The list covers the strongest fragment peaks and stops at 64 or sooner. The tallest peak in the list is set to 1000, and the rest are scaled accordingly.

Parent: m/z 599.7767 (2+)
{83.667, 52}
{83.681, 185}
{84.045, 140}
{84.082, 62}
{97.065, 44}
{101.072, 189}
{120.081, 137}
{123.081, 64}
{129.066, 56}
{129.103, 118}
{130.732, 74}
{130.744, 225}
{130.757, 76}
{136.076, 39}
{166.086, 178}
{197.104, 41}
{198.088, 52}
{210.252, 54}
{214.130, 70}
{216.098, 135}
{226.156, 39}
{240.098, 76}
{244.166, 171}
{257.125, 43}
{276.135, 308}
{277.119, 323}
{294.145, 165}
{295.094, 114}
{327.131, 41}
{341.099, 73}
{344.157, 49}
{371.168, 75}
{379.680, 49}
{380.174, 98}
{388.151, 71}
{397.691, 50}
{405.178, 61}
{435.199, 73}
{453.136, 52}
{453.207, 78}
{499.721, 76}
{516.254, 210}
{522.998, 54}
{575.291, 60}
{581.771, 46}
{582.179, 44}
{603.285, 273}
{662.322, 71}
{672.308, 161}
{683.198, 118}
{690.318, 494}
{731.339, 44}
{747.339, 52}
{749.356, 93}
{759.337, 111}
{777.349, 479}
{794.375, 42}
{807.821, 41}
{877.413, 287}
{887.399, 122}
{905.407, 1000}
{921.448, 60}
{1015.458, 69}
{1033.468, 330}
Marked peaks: 84.045 [immonium Q-NH3], 101.072 [immonium Q], 120.081 [immonium F], 166.086 [y1+], 197.104 [b2-NH3+], 198.088 [SQ-H2O internal], 214.130 [b2+], 216.098 [SQ internal], 257.125 [QQ internal], 276.135 [y2-H2O+], 277.119 [y2-NH3+], 294.145 [y2+], 344.157 [SQQ internal], 371.168 [b4-NH3+], 380.174 [b8-H2O++], 405.178 [y3-NH3+], 453.207 [b9++], 516.254 [b5+], 575.291 [a6+], 603.285 [b6+], 662.322 [a7+], 672.308 [b7-H2O+], 690.318 [b7+], 749.356 [a8+], 759.337 [b8-H2O+], 777.349 [b8+], 877.413 [a9+], 887.399 [b9-H2O+], 905.407 [b9+], 1015.458 [b10-H2O+], 1033.468 [b10+]
Plausible peptides:
#1 GRSSQSSSQQF, 0.99
Formula: C47H75N17O20
Theoretical neutral mass: 1197.5374 Da
Matched intensity: 71%
Bonds covered: 7 of 10
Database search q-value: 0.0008
From protein: Probable ATP-dependent RNA helicase DDX17 (DDX17, Q92841)
Measured neutral mass: 1197.539 Da

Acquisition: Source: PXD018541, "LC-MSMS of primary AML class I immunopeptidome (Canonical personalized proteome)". Taxonomy: Homo sapiens. Experimental condition: material: xenograft tumor from NSG mouse; clinical group: acute myeloid leukemia; extract: MHC class I peptides. Which protease was used? None; the peptides were measured undigested. Acquired on Q Exactive HF.